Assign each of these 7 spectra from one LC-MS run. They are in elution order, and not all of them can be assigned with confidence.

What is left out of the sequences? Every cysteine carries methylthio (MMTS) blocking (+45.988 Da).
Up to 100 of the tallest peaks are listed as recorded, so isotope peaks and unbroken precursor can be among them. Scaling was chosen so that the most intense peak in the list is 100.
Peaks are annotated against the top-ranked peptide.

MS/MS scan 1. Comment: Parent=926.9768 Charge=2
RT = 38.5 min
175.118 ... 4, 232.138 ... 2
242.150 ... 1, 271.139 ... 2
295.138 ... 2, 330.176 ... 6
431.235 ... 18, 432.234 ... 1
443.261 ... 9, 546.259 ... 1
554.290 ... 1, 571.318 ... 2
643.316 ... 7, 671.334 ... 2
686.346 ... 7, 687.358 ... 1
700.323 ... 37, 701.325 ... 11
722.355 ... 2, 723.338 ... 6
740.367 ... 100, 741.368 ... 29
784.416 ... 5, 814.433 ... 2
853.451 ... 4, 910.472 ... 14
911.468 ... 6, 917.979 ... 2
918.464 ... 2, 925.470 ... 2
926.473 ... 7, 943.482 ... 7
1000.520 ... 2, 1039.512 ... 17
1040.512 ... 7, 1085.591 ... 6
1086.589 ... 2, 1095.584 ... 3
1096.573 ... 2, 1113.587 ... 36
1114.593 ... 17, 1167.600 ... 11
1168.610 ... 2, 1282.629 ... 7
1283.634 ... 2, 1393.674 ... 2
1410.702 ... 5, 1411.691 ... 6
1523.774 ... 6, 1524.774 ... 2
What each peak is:
y1 +R: 175.118
y3 +QQ: 431.235
y4 +D: 546.259
y5 +P: 643.316
y6 +P: 740.367
y7 +I: 853.451
y8 +G: 910.472
y9 +E: 1039.512
y10 +K: 1167.600
y11 +D: 1282.629
y12 +Q: 1410.702
y13 +I: 1523.774
b2 +SK[GG]: 330.176
b3 +I: 443.261
b4 +Q: 571.318
b5 +D: 686.346
b6 +K: 814.433
b7 +E: 943.482
b9 +GI: 1113.587
y6-H2O: 722.355
y6-NH3: 723.338
y12-NH3: 1393.674
b4-NH3: 554.290
b9-H2O: 1095.584
a9: 1085.591
precursor-H2O²⁺: 917.979
precursor-NH3²⁺: 918.464
int(IQ): 242.150
y3+i: 432.234
y6+i: 741.368
y8+i: 911.468
y9+i: 1040.512
a9+i: 1086.589
b9+i: 1114.593
y10+i: 1168.610
y11+i: 1283.634
y13+i: 1524.774
Likeliest peptide: SK[GG]IQDKEGIPPDQQR (probable)
Chemical formula: C77H129N25O28; Bond coverage: 12 of 14; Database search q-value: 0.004; Observed mass: 1851.939 Da

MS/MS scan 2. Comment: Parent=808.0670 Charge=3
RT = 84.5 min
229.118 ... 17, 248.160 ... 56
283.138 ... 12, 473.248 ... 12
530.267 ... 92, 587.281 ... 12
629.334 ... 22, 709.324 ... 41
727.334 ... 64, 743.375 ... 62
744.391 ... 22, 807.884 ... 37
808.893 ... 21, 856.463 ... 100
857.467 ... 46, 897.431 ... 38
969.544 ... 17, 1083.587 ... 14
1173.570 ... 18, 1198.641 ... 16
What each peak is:
y4: 473.248
y5 +G: 530.267
y6 +V: 629.334
y7 +N: 743.375
y8 +L: 856.463
y9 +I: 969.544
y10 +N: 1083.587
b7: 727.334
b7-H2O: 709.324
int(PAN): 283.138
y8+i: 857.467
Likeliest peptide: SSSHNTLPANNTNNILNVGPNSR via the M+1 peak (probable)
Chemical formula: C98H161N35O37; Bond coverage: 8 of 22; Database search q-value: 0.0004; Observed mass: 2421.179 Da (M+1 peak)

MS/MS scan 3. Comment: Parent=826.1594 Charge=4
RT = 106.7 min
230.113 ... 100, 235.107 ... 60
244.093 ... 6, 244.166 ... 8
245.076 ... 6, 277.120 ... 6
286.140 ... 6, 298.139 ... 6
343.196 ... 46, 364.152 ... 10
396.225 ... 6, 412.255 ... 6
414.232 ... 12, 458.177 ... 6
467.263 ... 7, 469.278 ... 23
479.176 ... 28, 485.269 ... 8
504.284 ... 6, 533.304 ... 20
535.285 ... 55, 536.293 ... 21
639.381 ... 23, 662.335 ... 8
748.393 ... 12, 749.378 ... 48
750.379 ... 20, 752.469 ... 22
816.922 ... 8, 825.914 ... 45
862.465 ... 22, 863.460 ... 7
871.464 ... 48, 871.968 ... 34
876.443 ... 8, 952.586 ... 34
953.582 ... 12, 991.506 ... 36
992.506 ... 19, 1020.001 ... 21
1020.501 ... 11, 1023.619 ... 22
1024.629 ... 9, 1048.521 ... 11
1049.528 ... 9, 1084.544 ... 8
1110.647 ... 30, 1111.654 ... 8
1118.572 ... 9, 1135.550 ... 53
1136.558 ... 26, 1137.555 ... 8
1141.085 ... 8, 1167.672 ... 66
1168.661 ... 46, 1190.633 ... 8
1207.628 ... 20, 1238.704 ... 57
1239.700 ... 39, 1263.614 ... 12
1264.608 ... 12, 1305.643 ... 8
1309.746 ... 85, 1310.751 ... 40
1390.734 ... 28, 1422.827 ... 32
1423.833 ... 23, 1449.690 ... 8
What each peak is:
y4: 533.304
y5 +E: 662.335
y6 +S: 749.378
y7 +L: 862.465
y8 +E: 991.506
y9 +G: 1048.521
y10 +S: 1135.550
y11 +Q: 1263.614
y12 +W: 1449.690
y17²⁺: 1020.001
b2 +SF: 235.107
b3 +E: 364.152
b4 +D: 479.176
y6+i: 750.379
y8+i: 992.506
y17²⁺+i: 1020.501
y9+i: 1049.528
y10+i: 1136.558
y10+2i: 1137.555
y11+i: 1264.608
Likeliest peptide: SFEDVNETVIKPHVQQWQSGELSEETKR via the M+1 peak (probable)
Chemical formula: C143H222N40O50; Bond coverage: 13 of 27; Observed mass: 3300.608 Da (M+1 peak)

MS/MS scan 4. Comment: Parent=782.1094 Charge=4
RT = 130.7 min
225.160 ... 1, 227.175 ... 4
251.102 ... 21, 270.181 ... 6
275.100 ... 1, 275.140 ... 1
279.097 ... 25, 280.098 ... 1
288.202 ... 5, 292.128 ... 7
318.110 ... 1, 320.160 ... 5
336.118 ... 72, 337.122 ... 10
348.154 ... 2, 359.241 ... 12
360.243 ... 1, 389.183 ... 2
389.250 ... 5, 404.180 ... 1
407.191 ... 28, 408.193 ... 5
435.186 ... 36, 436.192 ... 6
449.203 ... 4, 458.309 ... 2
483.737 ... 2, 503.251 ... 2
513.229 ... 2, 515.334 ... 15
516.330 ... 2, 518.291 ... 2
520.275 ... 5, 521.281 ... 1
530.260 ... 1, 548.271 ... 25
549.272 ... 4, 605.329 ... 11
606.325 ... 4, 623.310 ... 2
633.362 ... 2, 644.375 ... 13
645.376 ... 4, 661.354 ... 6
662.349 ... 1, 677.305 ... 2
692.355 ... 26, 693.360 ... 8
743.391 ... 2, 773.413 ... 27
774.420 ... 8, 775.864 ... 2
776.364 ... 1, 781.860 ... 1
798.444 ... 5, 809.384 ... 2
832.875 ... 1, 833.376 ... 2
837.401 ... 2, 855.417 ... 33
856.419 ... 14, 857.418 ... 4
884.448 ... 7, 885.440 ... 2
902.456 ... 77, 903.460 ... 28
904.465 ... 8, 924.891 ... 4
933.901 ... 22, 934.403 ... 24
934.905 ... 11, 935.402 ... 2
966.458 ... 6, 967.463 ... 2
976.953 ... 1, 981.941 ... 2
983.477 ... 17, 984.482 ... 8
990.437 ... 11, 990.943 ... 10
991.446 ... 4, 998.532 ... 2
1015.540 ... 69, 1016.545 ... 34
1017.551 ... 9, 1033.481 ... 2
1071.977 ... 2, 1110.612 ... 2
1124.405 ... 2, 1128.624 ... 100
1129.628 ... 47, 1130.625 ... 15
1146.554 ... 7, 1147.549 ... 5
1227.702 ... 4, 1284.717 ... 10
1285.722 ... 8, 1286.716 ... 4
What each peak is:
y2 +LR: 288.202
y3 +T: 389.250
y4 +Q[Deamidated]: 518.291
y5 +S: 605.329
y6 +S: 692.355
y7 +Y: 855.417
y8 +Q: 983.477
y9 +Y: 1146.554
b7: 743.391
b15²⁺: 832.875
b17²⁺ +SD: 933.901
b18²⁺ +I: 990.437
b19²⁺ +Y: 1071.977
y7-H2O: 837.401
y8-NH3: 966.458
b17-H2O²⁺: 924.891
b18-NH3²⁺: 981.941
y6+i: 693.360
b15²⁺+i: 833.376
y7+i: 856.419
y7+2i: 857.418
b17²⁺+i: 934.403
b17²⁺+2i: 934.905
b17²⁺+3i: 935.402
y8-NH3+i: 967.463
y8+i: 984.482
b18²⁺+i: 990.943
b18²⁺+2i: 991.446
y9+i: 1147.549
Likeliest peptide: KSALDEVFGRDDTDDSDIYQYSSQ[Deamidated]TLR (probable)
Chemical formula: C132H201N35O53; Bond coverage: 11 of 26; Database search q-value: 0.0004; Observed mass: 3124.408 Da

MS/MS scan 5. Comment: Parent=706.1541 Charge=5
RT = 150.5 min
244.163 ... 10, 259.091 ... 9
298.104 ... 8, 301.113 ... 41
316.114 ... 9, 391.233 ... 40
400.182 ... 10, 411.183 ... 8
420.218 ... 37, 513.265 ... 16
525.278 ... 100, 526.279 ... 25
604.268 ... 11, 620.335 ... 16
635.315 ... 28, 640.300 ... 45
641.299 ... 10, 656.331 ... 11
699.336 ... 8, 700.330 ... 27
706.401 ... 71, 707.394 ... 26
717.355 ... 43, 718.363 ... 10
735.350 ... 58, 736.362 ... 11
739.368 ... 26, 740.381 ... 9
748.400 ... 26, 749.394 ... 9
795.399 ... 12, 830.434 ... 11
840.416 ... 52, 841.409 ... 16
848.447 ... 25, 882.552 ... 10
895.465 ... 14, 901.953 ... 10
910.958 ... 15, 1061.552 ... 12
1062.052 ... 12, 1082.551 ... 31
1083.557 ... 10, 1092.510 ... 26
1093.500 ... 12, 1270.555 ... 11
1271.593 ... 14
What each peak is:
y5: 525.278
y6 +D: 640.300
y7 +V: 739.368
y8 +T: 840.416
y9 +K[Glutaryl]: 1082.551
y11²⁺ +TQ: 656.331
y16²⁺: 910.958
y19²⁺ +TTV: 1061.552
b5: 513.265
b7 +FG: 717.355
b8 +I: 830.434
y16-H2O²⁺: 901.953
b7-H2O: 699.336
b7-NH3: 700.330
int(EE): 259.091
int(EEG-H2O): 298.104
int(NDA): 301.113
int(EEG): 316.114
y5+i: 526.279
y6+i: 641.299
b7+i: 718.363
y19²⁺+i: 1062.052
y9+i: 1083.557
Likeliest peptide: VINDAFGIEEGLM[Oxidation]TTVHSLTATQK[Glutaryl]TVDGPSHK (uncertain)
Observed mass: 3525.734 Da

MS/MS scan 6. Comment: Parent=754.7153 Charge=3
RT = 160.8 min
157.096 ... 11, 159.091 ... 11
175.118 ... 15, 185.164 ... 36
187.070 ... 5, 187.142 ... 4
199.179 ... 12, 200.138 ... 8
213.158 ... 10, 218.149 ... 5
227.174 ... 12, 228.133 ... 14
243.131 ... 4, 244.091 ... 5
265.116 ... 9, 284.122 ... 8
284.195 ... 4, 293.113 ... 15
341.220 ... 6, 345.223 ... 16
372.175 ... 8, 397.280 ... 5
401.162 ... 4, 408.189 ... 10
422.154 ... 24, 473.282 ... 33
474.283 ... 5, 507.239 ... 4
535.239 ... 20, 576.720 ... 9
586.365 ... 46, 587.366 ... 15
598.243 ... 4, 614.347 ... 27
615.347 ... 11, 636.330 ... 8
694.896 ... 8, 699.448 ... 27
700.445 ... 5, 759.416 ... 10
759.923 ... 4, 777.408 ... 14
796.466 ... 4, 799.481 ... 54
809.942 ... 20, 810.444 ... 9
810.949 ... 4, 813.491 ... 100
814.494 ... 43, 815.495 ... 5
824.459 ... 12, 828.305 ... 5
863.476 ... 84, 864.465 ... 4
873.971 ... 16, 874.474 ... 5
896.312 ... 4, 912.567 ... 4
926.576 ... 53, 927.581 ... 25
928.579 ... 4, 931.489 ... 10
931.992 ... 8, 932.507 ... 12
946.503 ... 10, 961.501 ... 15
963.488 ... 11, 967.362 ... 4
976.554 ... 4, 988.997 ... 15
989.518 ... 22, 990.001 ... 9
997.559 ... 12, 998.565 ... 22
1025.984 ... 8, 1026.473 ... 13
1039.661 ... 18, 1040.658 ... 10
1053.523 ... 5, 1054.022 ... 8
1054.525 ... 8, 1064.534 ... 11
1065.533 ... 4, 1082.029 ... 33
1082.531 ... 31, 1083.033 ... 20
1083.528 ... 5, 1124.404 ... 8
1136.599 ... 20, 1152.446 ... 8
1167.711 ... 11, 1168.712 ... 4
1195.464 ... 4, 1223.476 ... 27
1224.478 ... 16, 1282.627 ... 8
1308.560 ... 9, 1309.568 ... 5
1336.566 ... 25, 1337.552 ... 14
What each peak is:
y1 +R: 175.118
y3 +GL: 345.223
y4 +Q: 473.282
y5 +I: 586.365
y6 +L: 699.448
y7 +N: 813.491
y8 +I: 926.576
y9 +L: 1039.661
y11 +GA: 1167.711
y14²⁺ +E[Cation:Na]AQ: 759.416
y15²⁺ +T: 809.942
y16²⁺ +Q: 873.971
y17²⁺ +D: 931.489
y18²⁺ +D: 988.997
y19²⁺ +E: 1053.523
y20²⁺ +G: 1082.029
b2 +VG: 157.096
b4 +ED: 401.162
b8: 896.312
b9 +A: 967.362
b11 +QG: 1152.446
b12 +A: 1223.476
b13 +L: 1336.566
y7-NH3: 796.466
a13: 1308.560
int(GE): 187.070
int(LI-CO): 199.179
int(IN-CO): 200.138
int(LI): 227.174
int(IN): 228.133
int(DQ): 244.091
y4+i: 474.283
y5+i: 587.366
y6+i: 700.445
y14²⁺+i: 759.923
y15²⁺+i: 810.444
y15²⁺+2i: 810.949
y7+i: 814.494
y7+2i: 815.495
y16²⁺+i: 874.474
y8+i: 927.581
y8+2i: 928.579
y17²⁺+i: 931.992
y9+i: 1040.658
y19²⁺+i: 1054.022
y19²⁺+2i: 1054.525
y20²⁺+i: 1082.531
y20²⁺+2i: 1083.033
y20²⁺+3i: 1083.528
y11+i: 1168.712
b12+i: 1224.478
a13+i: 1309.568
Likeliest peptide: VGEDDQTEAQGALINLIQGLR plus a sodium ion in place of a proton (+21.982 Da), site not determined (probable)
Observed mass: 2261.124 Da

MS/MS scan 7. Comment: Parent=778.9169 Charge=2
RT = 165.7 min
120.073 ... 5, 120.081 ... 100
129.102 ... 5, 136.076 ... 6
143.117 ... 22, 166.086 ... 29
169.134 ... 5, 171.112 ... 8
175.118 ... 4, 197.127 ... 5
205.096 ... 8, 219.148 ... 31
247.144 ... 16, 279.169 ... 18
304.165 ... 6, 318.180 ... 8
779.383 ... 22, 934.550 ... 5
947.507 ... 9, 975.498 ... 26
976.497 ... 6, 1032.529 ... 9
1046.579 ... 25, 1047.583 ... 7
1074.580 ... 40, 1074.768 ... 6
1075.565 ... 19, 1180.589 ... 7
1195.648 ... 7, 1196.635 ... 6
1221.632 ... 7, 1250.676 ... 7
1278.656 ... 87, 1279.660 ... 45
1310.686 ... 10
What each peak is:
y1 +F: 166.086
y2 +L: 279.169
y8: 934.550
y10 +NF: 1195.648
y11 +D: 1310.686
b2 +VF: 247.144
b8: 975.498
b9 +V: 1074.580
b10 +F: 1221.632
b11 +G: 1278.656
y3-H2O: 318.180
a2: 219.148
a8: 947.507
a9: 1046.579
int(GL-CO): 143.117
int(PV-CO): 169.134
int(GL): 171.112
int(PV): 197.127
int(FG): 205.096
int(VFG): 304.165
imm(F): 120.081
b8+i: 976.497
a9+i: 1047.583
b11+i: 1279.660
Likeliest peptide: VFDNFRPVVFGLF (secure)
Chemical formula: C78H109N17O17; Bond coverage: 8 of 12; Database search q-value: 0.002; Observed mass: 1555.819 Da

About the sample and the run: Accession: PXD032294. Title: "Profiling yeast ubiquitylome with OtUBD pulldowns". The specimen is from Saccharomyces cerevisiae. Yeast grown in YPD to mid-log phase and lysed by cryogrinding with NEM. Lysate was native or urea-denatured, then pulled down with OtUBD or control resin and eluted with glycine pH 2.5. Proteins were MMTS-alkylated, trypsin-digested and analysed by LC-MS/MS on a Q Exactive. Sample conditions: material: whole cell lysate, affinity pulldown eluate; medium: YPD; time: mid-exponential phase. Proteins were cut into peptides with trypsin. The spectra were recorded on Q Exactive.